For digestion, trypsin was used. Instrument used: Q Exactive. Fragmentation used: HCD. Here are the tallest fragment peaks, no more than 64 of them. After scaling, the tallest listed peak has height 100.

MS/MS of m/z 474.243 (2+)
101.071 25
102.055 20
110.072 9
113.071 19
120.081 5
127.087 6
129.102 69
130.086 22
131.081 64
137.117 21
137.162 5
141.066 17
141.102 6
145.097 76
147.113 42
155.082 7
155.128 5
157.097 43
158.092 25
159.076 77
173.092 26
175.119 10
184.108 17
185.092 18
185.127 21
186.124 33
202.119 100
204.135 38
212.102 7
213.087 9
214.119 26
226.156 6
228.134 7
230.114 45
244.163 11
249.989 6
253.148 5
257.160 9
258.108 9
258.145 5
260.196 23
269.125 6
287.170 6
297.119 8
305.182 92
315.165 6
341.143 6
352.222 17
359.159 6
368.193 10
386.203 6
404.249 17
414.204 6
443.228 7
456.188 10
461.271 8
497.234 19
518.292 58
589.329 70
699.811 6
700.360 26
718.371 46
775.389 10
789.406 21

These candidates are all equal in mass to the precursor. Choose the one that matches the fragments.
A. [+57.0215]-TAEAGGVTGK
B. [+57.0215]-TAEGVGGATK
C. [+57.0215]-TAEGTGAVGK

The answer is A. Matching the b and y ions to the spectrum gives 12 for A, 7 for B and 8 for C.

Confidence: fairly high, 85%
Interpreted peaks: 102.06: imm. E | 129.10: y1-H2O | 130.09: y1-NH3 | 131.08: a1 | 147.11: y1 | 157.10: internal-GV | 159.08: b1 | 186.12: y2-H2O | 202.12: a2 | 204.14: y2 | 212.10: b2-H2O | 214.12: internal-GGV | 230.11: b2 | 258.11: internal-EAG | 258.15: internal-GVT | 287.17: y3-H2O | 305.18: y3 | 315.17: internal-GGVT | 341.14: b3-H2O | 359.16: b3 | 386.20: y9-H2O++ | 404.25: y4 | 461.27: y5 | 518.29: y6 | 589.33: y7 | 700.36: y8-H2O | 718.37: y8 | 789.41: y9